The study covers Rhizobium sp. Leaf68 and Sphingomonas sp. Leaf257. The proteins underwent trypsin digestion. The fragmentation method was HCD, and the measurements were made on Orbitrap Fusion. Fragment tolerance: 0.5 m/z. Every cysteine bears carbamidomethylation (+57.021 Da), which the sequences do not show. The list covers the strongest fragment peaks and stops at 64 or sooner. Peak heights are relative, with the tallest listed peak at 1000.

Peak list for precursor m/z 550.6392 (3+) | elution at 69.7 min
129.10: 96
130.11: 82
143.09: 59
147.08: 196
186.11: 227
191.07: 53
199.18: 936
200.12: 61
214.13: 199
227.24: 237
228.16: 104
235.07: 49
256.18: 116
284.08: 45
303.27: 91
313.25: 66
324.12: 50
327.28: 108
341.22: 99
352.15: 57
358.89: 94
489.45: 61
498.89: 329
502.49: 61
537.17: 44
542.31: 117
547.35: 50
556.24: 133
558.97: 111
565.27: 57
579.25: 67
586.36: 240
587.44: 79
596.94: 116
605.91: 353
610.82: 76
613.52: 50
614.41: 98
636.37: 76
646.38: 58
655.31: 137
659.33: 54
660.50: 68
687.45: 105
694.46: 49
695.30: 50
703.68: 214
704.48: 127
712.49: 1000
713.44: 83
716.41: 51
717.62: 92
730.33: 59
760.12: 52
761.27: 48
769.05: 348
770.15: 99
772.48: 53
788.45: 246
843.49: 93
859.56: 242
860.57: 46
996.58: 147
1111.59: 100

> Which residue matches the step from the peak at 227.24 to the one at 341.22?
They sit 113.98 apart, and that matches asparagine (N) (residue mass 114.04).

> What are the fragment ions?
129.10: y1-H2O
147.08: y1
199.18: a2
227.24: b2
303.27: y3
313.25: a3
341.22: b3
489.45: y4
498.89: y9++
547.35: y10-H2O++
556.24: y10++
586.36: y5
587.44: y5 isotope
596.94: y11-H2O++
605.91: y11++
636.37: b6-H2O
646.38: y12-H2O++
655.31: y12++
687.45: y6
712.49: y13++
760.12: y14-H2O++
769.05: y14++
788.45: y7
859.56: y8
860.57: y8 isotope
996.58: y9
1111.59: y10

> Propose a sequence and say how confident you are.
LLNVVDHATTPWGVK (confidence 0.99)

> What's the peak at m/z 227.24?
Peak at m/z 227.24, assigned b2: the first 2 residues (LL), charge 1+.

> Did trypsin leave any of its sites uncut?
It has none.